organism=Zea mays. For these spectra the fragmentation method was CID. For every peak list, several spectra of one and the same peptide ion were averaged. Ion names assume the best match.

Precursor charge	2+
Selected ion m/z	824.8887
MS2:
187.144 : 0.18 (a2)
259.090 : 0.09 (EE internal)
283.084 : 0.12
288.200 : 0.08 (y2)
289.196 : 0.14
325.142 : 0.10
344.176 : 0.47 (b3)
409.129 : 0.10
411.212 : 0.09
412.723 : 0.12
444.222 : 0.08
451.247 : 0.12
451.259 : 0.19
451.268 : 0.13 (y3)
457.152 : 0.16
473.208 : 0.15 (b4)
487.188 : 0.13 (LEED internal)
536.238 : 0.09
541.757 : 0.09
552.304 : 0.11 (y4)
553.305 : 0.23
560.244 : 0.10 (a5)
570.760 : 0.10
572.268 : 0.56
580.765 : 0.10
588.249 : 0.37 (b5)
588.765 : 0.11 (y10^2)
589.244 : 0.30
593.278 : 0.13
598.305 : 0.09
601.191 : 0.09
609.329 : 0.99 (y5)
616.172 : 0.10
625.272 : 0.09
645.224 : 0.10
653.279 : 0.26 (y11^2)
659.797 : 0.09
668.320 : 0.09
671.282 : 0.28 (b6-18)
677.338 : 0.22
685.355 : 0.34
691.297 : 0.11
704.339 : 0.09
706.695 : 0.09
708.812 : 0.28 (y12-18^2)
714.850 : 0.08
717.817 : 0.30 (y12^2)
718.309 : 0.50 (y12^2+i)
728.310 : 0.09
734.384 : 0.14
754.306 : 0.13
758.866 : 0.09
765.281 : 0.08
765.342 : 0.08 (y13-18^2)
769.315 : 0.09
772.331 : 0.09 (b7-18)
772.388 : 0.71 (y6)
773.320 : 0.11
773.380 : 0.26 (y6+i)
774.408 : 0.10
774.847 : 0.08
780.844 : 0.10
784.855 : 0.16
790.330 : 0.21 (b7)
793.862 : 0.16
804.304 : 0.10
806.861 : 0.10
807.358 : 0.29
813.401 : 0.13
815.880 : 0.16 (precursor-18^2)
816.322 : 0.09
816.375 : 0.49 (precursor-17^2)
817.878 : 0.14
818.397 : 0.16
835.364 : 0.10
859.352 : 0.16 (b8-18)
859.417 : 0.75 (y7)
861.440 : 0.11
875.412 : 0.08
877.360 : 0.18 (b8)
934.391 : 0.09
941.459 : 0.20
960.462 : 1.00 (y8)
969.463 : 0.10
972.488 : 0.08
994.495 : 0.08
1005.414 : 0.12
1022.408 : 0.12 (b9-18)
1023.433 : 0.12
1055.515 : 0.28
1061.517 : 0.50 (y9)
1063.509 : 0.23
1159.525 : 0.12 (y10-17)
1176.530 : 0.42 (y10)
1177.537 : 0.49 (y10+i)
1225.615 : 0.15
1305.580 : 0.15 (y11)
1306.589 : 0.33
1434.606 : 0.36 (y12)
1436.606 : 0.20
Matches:
* TLEEDTTSYGTYIR 99%
Elemental formula: C71H109N17O28
Cleavages seen: 11 of 13